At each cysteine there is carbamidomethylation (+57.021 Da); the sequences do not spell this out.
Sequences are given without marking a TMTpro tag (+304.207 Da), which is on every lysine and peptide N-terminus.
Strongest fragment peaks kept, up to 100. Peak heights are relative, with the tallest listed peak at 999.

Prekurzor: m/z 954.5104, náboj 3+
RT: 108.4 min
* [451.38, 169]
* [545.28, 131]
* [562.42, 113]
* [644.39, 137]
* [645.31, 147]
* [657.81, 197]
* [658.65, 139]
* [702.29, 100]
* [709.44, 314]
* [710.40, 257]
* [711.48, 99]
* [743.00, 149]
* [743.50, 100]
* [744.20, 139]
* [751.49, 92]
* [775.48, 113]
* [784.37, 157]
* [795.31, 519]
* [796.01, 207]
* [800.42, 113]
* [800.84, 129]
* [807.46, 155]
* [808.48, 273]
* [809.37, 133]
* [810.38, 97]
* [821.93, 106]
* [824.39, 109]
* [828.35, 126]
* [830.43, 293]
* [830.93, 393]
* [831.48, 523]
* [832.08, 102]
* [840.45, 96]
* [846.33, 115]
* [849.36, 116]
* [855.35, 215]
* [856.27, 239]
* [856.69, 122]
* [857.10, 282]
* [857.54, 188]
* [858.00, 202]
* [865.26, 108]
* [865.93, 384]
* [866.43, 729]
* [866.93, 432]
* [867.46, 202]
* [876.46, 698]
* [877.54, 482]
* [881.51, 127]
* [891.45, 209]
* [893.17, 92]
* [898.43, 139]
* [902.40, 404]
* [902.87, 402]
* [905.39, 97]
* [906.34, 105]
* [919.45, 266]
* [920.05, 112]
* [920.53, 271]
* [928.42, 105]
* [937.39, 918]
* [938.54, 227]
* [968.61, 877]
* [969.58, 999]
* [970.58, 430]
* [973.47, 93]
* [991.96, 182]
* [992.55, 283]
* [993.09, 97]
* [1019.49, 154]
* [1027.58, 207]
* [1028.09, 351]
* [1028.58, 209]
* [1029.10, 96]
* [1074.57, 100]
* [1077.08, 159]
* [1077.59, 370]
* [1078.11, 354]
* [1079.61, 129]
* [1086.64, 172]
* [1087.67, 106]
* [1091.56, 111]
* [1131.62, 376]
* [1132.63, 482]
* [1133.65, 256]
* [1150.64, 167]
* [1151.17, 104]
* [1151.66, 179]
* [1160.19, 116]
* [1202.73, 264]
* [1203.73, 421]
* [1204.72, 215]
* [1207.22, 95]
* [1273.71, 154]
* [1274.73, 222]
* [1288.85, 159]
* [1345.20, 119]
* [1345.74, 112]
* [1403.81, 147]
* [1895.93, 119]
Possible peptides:
  IDELTPLSDGGWAAYPAGVVWALR [probable]
PTMs: only the fixed ones | Precursor mass error: +0.3 ppm | Intensity explained: 26% | Backbone bonds with an ion: 14 of 23 | Organism: Streptomyces formicae | Precursor neutral mass: 2860.509 Da | Order not shown by the fragments: I1-L4, S8-D9, G11-W12, P16-A17, W21-R24
Peak labels:
  968.61 y9
  866.43 b14++
  876.46 b5
  795.31 b12++
  877.54 b5 isotope
  1131.62 y10
  830.43 b13++
  857.10 b14-H2O++
  1202.73 y11
  1086.64 b7
  1288.85 b9
  1273.71 y12
  644.39 y5
  545.28 y4
  800.42 y7
  775.48 b4
  1345.74 b10
  1087.67 b7 isotope
  743.50 y6
  973.47 b6

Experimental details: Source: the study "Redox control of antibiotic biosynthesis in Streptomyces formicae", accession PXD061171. organism=Streptomyces formicae. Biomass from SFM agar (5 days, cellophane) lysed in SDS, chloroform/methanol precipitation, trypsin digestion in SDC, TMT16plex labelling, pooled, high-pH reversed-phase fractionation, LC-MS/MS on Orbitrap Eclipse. Experimental condition: material: whole-cell biomass; medium: SFM agar; time: 5 days growth. The proteins had been digested by trypsin. The instrument in this experiment was Orbitrap Eclipse; ions were fragmented by CID. Fragment masses are of low resolution, good to about 0.5 m/z.